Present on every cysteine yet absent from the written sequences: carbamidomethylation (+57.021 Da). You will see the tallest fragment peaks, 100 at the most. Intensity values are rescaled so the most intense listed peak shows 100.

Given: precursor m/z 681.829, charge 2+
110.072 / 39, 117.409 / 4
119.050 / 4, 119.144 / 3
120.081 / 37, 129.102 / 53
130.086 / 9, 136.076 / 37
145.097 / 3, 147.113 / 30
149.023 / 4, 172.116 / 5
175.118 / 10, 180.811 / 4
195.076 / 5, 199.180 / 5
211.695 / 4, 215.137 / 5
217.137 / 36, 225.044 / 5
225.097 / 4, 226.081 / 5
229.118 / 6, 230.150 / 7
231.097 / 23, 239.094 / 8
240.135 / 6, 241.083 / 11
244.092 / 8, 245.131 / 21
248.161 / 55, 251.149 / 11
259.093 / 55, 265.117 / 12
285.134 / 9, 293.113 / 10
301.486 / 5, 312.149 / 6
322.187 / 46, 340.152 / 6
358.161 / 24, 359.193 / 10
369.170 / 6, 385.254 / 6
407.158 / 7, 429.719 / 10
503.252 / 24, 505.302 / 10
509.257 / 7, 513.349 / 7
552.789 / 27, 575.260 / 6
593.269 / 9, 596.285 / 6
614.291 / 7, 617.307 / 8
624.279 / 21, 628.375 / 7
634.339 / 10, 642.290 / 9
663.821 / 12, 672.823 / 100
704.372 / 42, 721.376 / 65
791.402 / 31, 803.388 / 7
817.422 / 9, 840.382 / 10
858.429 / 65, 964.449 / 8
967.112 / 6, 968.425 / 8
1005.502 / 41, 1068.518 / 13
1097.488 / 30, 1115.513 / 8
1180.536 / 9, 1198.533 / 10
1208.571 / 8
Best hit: EEVFHSEKETK
Confidence: very high, 99%
Alternatives: none found
Molecular formula: C59H91N15O22 | Calculated mass: 1361.6463 Da | Explained intensity: 62% | Source protein: Serpin B13 (SERPINB13, Q9UIV8) | Observed mass: 1361.643 Da | Order not fixed by the main ion series: K8-E9
Fragment ions: y1 (147.113), y2 (248.161), y4 (505.302), y5 (634.339), y6 (721.376), y7 (858.429), y7++ (429.719), y8 (1005.502), y8++ (503.252), y9++ (552.789), y10++ (617.307), b2 (259.093), b3 (358.161), b5 (642.290), b9 (1115.513), y1-H2O (129.102), y1-NH3 (130.086), y2-H2O (230.150), y3-H2O (359.193), b2-H2O (241.083), b3-H2O (340.152), b5-H2O (624.279), b9-H2O (1097.488), b10-H2O (1198.533), a2 (231.097), a5 (614.291), parent-H2O++ (672.823), HS internal (225.097), EV internal (229.118), FH internal (285.134), imm(H) (110.072), imm(F) (120.081)

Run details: In terms of species, the sample is from Homo sapiens. Fragmentation type: HCD.